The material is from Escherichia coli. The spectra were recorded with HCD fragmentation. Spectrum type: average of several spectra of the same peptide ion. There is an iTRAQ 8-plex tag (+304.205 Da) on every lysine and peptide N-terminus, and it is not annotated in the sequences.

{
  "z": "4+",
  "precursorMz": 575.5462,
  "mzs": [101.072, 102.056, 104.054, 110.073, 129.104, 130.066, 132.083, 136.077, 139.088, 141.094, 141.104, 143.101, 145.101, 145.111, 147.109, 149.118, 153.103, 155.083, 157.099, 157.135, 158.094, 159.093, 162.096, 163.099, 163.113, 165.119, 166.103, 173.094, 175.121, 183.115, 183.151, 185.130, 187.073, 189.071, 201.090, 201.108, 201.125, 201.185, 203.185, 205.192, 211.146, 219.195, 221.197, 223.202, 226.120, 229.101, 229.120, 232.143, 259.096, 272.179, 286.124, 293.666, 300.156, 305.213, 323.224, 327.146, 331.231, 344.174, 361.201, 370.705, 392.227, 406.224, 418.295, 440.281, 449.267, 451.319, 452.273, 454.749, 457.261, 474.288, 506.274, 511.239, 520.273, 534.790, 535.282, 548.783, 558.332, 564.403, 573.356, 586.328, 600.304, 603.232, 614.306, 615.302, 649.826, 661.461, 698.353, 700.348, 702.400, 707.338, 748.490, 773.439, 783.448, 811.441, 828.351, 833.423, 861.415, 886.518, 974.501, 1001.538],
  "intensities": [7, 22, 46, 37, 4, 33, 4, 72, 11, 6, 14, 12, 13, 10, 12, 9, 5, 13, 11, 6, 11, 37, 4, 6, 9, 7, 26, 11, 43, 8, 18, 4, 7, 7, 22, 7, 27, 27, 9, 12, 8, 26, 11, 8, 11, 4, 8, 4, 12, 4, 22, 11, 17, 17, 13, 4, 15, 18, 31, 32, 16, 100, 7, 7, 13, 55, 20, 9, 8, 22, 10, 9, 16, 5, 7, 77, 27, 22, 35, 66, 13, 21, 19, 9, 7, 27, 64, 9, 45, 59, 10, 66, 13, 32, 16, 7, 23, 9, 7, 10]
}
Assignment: SGHPGAPMGMADIAEVLWR (99%)
Monoisotopic mass: 2298.1556 Da; Bonds covered: 16 of 18; Protein's organism: Escherichia coli
Explained peaks:
175.121  y1
361.201  y2
474.288  y3
573.356  y4
702.400  y5
773.439  y6
886.518  y7
1001.538  y8
449.267  b2
586.328  b3
293.666  b3^2+
370.705  b5^2+
811.441  b6
406.224  b6^2+
454.749  b7^2+
520.273  b8^2+
548.783  b9^2+
614.306  b10^2+
649.826  b11^2+
707.338  b12^2+
158.094  y1-NH3
344.174  y2-NH3
457.261  y3-NH3
558.332  a3
783.448  a6
155.083  int(PG)
157.135  int(IA-CO)
173.094  int(AE-CO)
185.130  int(IA)
187.073  int(AD)
189.071  int(MG)
201.090  int(AE)
201.108  int(PM-CO)
201.125  int(DI-CO)
226.120  int(PGA)
229.101  int(PM)
229.120  int(DI)
286.124  int(PMG)
300.156  int(ADI)
511.239  int(PGAPMG)
603.232  int(PMGMAD)
102.056  E immonium
104.054  M immonium
110.073  H immonium
159.093  W immonium
305.213  intact tag